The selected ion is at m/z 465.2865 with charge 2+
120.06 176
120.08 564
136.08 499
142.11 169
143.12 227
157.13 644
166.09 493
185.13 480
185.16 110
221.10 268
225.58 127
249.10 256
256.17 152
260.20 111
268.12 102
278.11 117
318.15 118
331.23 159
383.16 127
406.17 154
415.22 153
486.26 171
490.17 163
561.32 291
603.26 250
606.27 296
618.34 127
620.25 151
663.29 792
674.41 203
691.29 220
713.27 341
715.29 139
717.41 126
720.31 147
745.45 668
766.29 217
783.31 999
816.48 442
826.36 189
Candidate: LAALTEALK, probability 0.99
Modified residues: none | Chemical formula: C42H76N10O13 | Theoretical neutral mass: 928.5593 Da | Precursor mass error: -1.0 ppm | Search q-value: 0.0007 | Source protein: Protein SHQ1 homolog (Shq1, Q7TMX5) | Neutral mass: 928.558 Da | Order not fixed by the main ion series: T5-E6, L8-K9
What each peak is: a(2) 157.13, b(2) 185.13, b(3) 256.17, y(2) 260.20, y(3) 331.23, int. ALTE 415.22, y(5) 561.32, y(6) 674.41, y(7) 745.45, y(8) 816.48

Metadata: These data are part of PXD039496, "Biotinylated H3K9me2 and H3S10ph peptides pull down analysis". Source organism: Mus musculus. Conditions of this sample: strain: EGFP-SSC cell line; material: spermatogonial stem cell lysate; treatment: H3K9me2 peptide bait; time: 48 h differentiation co-culture; extract: biotin-streptavidin peptide pull-down, on-bead digest. The proteins had been digested by trypsin. Source instrument: Orbitrap Fusion Lumos. The software merged each recognised isotope cluster into one peak at charge 1.